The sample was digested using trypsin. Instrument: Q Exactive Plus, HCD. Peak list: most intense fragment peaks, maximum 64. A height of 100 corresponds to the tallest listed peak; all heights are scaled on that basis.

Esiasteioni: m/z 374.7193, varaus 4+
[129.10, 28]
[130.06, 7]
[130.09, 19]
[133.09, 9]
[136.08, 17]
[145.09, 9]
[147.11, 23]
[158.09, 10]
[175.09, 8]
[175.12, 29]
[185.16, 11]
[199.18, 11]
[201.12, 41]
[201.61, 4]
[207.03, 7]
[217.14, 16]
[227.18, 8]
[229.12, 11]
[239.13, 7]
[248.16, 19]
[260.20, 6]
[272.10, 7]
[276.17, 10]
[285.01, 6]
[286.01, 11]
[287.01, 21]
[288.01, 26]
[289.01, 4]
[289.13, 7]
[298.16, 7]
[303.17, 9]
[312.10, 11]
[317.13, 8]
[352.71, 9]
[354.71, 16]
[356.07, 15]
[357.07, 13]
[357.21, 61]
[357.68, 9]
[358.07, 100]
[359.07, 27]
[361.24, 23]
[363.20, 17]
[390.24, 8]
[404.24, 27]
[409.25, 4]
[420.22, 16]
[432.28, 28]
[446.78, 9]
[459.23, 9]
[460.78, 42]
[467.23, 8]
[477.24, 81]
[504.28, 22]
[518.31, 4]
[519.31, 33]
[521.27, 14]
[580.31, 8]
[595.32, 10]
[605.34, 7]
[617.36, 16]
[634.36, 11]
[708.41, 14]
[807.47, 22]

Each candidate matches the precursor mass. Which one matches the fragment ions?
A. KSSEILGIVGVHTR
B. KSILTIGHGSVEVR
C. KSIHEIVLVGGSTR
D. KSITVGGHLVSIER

C, KSIHEIVLVGGSTR. Matched b and y ion counts: 2 for A, 1 for B, 13 for C and 2 for D.

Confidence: 0.99
Peaks accounted for: 175.12: y1; 276.17: y2; 363.20: y3; 420.22: y4; 477.24: y5; 239.13: y5^2; 595.32: b5; 298.16: b5^2; 708.41: b6; 354.71: b6^2; 807.47: b7; 404.24: b7^2; 460.78: b8^2; 158.09: y1-NH3; 201.61: y4-H2O^2; 459.23: y5-H2O; 467.23: SIHE internal